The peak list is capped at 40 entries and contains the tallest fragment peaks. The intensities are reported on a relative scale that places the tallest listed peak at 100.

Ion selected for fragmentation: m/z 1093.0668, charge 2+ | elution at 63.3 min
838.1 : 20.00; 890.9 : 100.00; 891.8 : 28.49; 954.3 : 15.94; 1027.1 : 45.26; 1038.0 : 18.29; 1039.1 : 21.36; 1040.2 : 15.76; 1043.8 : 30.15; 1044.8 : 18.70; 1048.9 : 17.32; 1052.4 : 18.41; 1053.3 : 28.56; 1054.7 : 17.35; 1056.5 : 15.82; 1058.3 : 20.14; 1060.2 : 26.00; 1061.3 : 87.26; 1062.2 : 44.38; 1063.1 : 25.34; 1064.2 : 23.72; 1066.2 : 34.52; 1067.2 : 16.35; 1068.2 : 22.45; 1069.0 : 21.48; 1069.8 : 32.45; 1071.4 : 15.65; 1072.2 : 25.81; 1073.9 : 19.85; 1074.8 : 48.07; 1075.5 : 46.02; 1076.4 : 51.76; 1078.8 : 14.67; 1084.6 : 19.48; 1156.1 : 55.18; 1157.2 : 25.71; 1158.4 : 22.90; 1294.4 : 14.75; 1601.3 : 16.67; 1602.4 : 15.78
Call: ALTNAIGNLNIHDAYADALSK - 0.60
Neutral mass: 2184.119 Da
Fragment matches: no ion series assigned

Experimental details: Digested with trypsin. The spectra were recorded with CID fragmentation. Fragments were measured at unit resolution, so match them within 0.5 m/z.